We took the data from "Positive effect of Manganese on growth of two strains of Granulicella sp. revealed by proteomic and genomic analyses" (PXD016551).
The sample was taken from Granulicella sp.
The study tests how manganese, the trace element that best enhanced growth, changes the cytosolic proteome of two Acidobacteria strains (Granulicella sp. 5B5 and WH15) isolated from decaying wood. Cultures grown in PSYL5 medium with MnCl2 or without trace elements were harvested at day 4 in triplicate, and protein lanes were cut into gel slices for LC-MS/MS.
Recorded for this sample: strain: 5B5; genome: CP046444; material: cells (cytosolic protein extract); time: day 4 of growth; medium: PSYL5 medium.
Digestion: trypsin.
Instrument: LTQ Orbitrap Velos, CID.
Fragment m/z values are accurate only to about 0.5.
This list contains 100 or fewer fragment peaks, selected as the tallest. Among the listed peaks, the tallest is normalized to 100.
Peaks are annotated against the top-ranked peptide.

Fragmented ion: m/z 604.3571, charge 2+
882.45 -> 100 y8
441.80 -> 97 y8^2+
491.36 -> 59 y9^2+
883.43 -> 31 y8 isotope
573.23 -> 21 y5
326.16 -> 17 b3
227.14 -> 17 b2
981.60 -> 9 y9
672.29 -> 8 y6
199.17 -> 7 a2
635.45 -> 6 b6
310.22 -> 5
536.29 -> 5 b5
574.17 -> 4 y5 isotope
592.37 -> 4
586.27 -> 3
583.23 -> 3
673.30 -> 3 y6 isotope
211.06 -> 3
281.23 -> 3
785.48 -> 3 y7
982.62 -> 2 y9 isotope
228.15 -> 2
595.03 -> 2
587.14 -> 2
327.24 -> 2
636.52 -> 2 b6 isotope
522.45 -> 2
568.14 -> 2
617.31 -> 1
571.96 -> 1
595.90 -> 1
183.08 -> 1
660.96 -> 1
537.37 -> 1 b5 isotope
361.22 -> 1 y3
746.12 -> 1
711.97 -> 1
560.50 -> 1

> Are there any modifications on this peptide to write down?
Nope.

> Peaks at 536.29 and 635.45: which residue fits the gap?
It works out to 99.16, which fits valine (V) (residue mass 99.07).

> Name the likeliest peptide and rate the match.
* LIVPIVPDEGR (prob. 99%)